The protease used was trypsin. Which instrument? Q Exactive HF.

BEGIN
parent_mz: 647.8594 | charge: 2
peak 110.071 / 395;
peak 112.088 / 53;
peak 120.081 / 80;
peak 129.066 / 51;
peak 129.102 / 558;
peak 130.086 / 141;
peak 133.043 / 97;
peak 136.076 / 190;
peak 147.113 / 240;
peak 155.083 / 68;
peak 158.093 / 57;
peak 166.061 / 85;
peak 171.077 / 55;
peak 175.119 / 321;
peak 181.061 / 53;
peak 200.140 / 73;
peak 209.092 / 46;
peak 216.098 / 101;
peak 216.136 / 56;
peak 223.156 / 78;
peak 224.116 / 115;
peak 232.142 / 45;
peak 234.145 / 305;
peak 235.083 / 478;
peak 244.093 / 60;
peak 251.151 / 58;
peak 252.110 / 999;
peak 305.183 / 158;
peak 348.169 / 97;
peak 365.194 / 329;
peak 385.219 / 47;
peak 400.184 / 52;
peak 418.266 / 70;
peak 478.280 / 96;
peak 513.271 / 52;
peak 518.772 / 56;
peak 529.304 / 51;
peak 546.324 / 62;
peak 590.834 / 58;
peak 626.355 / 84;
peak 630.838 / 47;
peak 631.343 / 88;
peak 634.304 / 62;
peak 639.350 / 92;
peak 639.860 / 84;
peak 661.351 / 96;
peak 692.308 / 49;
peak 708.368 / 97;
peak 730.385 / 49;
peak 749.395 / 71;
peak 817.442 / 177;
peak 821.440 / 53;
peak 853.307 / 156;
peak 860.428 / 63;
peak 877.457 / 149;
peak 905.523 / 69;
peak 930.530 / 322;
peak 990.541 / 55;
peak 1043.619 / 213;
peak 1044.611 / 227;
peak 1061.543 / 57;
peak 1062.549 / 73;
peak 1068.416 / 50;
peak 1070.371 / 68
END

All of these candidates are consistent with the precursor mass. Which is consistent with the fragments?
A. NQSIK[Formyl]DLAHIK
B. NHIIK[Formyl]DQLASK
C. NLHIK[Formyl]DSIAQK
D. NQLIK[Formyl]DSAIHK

Best fit: B
Matches (b and y ions) = 2 for A, 16 for B, 9 for C and 2 for D.

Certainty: high, 90%
Fragment assignments:
* 110.071 = imm. H
* 129.102 = y1-H2O
* 130.086 = y1-NH3
* 147.113 = y1
* 216.098 = int. DQ-CO
* 216.136 = y2-H2O
* 223.156 = int. HI-CO
* 224.116 = a2
* 234.145 = y2
* 235.083 = b2-NH3
* 244.093 = int. DQ
* 251.151 = int. HI
* 252.110 = b2
* 305.183 = y3
* 348.169 = b3-NH3
* 365.194 = b3
* 400.184 = int. K[Formyl]DQ
* 418.266 = y4
* 478.280 = b4
* 513.271 = int. IK[Formyl]DQ
* 529.304 = y5-NH3
* 546.324 = y5
* 590.834 = y10++
* 639.350 = precursor-NH3++
* 661.351 = y6
* 749.395 = b6
* 817.442 = y7
* 860.428 = b7-NH3
* 877.457 = b7
* 930.530 = y8
* 990.541 = b8
* 1043.619 = y9